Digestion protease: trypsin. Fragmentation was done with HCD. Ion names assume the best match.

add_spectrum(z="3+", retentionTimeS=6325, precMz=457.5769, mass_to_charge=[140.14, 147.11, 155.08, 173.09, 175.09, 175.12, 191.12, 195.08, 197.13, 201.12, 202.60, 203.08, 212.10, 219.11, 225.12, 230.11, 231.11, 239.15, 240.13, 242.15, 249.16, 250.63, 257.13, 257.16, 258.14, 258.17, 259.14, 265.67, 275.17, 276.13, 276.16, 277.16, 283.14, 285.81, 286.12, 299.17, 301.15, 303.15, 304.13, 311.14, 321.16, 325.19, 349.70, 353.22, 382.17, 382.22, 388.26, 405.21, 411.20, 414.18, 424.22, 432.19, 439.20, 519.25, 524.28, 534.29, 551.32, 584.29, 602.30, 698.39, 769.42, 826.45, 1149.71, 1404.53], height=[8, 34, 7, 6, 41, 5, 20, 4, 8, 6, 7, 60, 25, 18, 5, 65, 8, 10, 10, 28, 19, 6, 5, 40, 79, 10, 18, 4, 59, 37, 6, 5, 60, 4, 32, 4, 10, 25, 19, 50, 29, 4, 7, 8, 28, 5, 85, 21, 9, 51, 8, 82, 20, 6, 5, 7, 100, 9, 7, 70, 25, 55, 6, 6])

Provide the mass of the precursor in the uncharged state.
M = (m/z − 1.00728) × 3 = 1369.709 Da.

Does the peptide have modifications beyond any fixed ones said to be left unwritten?
No modification to report.

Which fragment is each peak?
y1 (147.11) | y2 (275.17) | y3 (388.26) | y4 (551.32) | y4++ (276.16) | y5 (698.39) | y5++ (349.70) | y6 (769.42) | y7 (826.45) | y9++ (534.29) | b2 (203.08) | b3 (304.13) | b4 (432.19) | b6 (602.30) | y2-H2O (257.16) | y2-NH3 (258.14) | y7-NH3++ (405.21) | b3-H2O (286.12) | b4-H2O (414.18) | b6-H2O (584.29) | a2 (175.09) | a3 (276.13) | int(AT-H2O) (155.08) | int(AT) (173.09) | int(AF-CO) (191.12) | int(TQ-H2O) (212.10) | int(AF) (219.11) | int(TQ) (230.11) | int(QI) (242.15) | int(YL-CO) (249.16) | int(YL) (277.16) | int(FY-CO) (283.14) | int(QIG) (299.17) | int(ATQ) (301.15) | int(FY) (311.14) | int(AFY) (382.17) | int(FYL) (424.22) | int(GAFY) (439.20)

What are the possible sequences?
MATQIGAFYLQK (prob. 0.99)

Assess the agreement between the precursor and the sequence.
The error is +1.8 ppm relative to the theoretical m/z of 457.5761.

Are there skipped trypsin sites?
Count: 0.

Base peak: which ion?
At m/z 551.32 the ion is y4, which denotes the last 4 residues (YLQK), charge 1+.